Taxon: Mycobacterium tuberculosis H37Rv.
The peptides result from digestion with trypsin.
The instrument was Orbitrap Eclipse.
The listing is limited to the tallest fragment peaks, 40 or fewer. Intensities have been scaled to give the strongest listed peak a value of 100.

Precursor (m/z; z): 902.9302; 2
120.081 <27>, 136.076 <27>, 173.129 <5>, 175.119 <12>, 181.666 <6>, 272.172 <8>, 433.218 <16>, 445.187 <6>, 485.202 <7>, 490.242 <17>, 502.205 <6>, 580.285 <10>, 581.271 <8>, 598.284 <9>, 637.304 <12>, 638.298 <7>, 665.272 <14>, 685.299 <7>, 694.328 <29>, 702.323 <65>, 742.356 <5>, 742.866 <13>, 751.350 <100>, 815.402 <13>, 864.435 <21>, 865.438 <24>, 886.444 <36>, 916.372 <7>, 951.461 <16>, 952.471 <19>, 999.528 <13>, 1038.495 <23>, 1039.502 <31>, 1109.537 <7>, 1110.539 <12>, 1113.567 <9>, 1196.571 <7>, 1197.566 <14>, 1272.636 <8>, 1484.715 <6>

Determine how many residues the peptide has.
It has 16 residues.

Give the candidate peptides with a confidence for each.
ASYPDGTNIAIPDWER
Confidence: near certain, 99%

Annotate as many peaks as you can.
* 175.119 = y1+
* 490.242 = y3+
* 702.323 = y5+
* 815.402 = y6+
* 886.444 = y7+
* 999.528 = y8+
* 1113.567 = y9+
* 742.356 = y13++
* 685.299 = y5-NH3+
* 485.202 = int. PDGTN
* 598.284 = int. PDGTNI
* 136.076 = imm. Y
Apparently also in the isolation window: GGGGSFGYSYGGGSGGGFSASSLGGGFGGGSR, 3+, precursor 902.39. Ions: y5+ 433.218, y6+ 580.285, y7+ 637.304, y8+ 694.328, y9+ 751.350, y10+ 864.435, y11+ 951.461, y12+ 1038.495, y13+ 1109.537, y14+ 1196.571